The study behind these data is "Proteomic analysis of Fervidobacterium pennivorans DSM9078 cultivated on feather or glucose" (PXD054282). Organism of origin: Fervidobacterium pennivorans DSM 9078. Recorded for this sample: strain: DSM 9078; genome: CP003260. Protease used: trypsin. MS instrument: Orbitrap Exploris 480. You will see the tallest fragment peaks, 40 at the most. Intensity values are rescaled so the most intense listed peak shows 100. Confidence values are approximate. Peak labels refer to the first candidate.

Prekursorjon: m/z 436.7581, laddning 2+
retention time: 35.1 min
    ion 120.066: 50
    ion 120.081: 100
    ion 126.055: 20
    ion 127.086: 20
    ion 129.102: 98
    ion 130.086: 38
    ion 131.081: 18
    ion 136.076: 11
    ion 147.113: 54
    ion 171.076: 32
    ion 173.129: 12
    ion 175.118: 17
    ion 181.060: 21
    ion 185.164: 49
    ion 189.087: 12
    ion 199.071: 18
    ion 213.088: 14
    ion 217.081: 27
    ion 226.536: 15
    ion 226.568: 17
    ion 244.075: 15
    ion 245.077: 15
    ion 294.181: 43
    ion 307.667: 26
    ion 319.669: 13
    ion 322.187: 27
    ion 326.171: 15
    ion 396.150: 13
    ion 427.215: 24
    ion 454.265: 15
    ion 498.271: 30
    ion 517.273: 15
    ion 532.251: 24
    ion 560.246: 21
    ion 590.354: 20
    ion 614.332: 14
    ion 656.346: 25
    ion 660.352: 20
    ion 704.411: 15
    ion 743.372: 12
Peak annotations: 120.066 y1 | 185.164 a2 | 189.087 y2-H2O | 532.251 y5 | 660.352 y6
Hits:
#1 LVKPDLST: 60%
Measured neutral mass: 871.502 Da